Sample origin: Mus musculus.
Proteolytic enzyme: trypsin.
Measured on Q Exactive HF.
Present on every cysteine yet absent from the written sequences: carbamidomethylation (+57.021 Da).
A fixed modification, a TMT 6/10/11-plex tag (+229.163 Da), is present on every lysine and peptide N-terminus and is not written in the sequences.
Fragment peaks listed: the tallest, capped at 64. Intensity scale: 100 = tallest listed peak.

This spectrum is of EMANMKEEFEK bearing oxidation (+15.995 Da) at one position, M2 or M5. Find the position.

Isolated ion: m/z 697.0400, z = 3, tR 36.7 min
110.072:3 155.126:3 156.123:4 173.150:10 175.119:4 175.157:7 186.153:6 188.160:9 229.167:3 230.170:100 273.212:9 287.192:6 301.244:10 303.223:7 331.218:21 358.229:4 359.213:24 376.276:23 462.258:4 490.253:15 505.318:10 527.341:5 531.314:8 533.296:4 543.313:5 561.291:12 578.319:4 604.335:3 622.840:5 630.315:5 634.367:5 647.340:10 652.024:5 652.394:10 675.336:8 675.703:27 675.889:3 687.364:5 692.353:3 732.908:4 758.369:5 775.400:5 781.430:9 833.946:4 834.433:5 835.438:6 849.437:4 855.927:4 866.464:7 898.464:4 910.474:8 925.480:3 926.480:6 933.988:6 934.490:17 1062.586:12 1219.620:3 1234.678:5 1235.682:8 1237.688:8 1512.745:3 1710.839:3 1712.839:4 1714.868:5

For b2+ at 490.253, b3+ at 561.291 and b4+ at 675.336, M5 gives a match and placement on M2 gives none. EMANM(ox)KEEFEK, with M5 as the site.

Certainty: confident, 99%
Annotation: 230.170: tag ion, 331.218: a1+, 359.213: b1+, 376.276: y1+, 462.258: a2+, 490.253: b2+, 505.318: y2+, 533.296: a3+, 561.291: b3+, 634.367: y6++, 647.340: a4+, 675.336: b4+, 675.703: p-CH4SO+++, 758.369: b5-CH4SO+, 781.430: y4+, 910.474: y5+